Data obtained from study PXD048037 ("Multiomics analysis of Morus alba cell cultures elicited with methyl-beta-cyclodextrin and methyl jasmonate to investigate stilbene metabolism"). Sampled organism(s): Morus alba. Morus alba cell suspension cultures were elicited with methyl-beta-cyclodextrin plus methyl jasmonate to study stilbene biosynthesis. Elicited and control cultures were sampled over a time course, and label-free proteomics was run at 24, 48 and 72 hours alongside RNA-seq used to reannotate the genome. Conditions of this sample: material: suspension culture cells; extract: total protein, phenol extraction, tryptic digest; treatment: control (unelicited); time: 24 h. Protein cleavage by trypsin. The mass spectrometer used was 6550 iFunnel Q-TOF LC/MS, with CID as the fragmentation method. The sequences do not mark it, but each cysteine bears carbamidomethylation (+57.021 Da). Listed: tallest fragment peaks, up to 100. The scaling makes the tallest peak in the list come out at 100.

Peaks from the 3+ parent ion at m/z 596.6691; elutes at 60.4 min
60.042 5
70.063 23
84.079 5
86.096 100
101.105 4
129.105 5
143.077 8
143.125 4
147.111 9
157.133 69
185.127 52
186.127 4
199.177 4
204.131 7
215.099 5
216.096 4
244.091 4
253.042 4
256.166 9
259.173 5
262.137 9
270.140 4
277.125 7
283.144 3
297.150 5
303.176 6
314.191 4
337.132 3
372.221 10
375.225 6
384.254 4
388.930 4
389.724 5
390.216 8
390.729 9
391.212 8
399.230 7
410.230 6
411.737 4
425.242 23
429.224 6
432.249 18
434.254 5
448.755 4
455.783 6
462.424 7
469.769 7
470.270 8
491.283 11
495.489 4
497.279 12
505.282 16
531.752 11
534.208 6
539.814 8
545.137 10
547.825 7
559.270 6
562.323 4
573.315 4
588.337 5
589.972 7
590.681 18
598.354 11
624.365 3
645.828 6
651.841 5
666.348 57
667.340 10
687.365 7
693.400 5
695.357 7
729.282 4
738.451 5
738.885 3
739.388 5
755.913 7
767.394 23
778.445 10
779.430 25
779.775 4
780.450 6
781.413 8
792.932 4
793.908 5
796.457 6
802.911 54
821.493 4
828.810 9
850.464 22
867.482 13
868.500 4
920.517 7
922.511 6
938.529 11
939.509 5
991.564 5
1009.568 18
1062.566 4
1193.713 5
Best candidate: ANPLATVLSAATLLKSM[Oxidation]A
ID confidence: leaning, 80%
Competing matches: ANPLATVLSAALTLKSM[Oxidation]A (doubtful, 10%)
These differ by one swap of neighbours.
Fragment ions, assuming the first:
86.10 Imm-L/I
779.43 y7
70.06 Imm-P
850.46 y8
1009.57 b11
867.48 b9
938.53 b10
390.22 y7++
920.52 b10-H2O
780.45 b8
991.56 b11-H2O
283.14 b3